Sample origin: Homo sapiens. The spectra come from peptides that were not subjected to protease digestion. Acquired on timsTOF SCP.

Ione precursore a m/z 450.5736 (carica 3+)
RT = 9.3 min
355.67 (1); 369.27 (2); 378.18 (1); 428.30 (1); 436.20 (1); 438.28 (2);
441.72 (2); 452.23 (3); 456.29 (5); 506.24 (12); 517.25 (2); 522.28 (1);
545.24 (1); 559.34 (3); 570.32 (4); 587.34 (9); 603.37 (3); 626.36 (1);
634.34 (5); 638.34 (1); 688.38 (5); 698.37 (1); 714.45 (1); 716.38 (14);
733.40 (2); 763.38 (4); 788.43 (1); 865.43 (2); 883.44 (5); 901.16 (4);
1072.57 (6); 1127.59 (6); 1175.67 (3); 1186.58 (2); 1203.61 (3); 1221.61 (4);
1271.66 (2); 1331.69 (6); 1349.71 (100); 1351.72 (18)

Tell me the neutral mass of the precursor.
1348.699 Da = 3 × (m/z − 1.00728).

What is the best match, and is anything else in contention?
RVISMEKGGNMK
ID confidence: 99%

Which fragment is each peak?
506.24	y(5)
634.34	y(6)
763.38	y(7)
369.27	b(3)
456.29	b(4)
587.34	b(5)
716.38	b(6)
1072.57	b(10)
1203.61	b(11)
438.28	b(4)-H2O
570.32	b(5)-NH3
698.37	b(6)-H2O
1186.58	b(11)-NH3
428.30	a(4)
559.34	a(5)
688.38	a(6)
1349.71	p

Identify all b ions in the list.
b3, b4, b5, b6, b10 and b11.

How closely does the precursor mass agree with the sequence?
theoretical_mz=450.5725; error=+2.5 ppm.

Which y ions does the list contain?
y5, y6 and y7.